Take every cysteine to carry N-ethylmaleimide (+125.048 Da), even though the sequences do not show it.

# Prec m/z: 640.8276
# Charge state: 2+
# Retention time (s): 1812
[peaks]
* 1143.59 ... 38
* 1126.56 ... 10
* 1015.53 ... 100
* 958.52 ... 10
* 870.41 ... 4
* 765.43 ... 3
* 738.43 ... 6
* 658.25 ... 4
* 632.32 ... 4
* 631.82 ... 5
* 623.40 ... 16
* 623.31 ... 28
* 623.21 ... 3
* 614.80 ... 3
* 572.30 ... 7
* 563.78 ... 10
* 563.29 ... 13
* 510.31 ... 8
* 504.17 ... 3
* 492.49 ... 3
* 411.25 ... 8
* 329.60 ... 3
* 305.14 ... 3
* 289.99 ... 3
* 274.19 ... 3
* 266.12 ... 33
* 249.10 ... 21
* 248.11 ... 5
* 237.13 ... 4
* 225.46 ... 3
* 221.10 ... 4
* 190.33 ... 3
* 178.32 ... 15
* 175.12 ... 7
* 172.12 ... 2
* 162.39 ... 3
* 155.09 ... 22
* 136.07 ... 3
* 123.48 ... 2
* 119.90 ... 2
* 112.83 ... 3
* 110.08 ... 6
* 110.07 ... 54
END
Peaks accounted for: 175.12 y1+; 274.19 y2+; 411.25 y3+; 510.31 y4+; 623.40 y5+; 738.43 y6+; 958.52 y8+; 1015.53 y9+; 1143.59 y10+; 572.30 y10++; 266.12 b2+; 658.25 b6+; 870.41 b8+; 1126.56 y10-NH3+; 563.29 y10-H2O++; 563.78 y10-NH3++; 248.11 b2-H2O+; 249.10 b2-NH3+; 305.14 b3-H2O+; 631.82 parent-H2O++; 632.32 parent-NH3++; 237.13 int. VH; 110.07 imm H; 136.07 imm Y
Rank 1: HQGGYDIVHVR [0.99]
Theoretical neutral mass: 1279.6422 Da
Error: -1.2 ppm
Explained intensity: 77%
Order not shown by the fragments: G4-Y5

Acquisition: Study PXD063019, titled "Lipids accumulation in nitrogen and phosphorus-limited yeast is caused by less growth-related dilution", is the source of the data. The study covers Yarrowia lipolytica and Rhodotorula toruloides. Digestion protease: trypsin. Peptide fragmentation: HCD.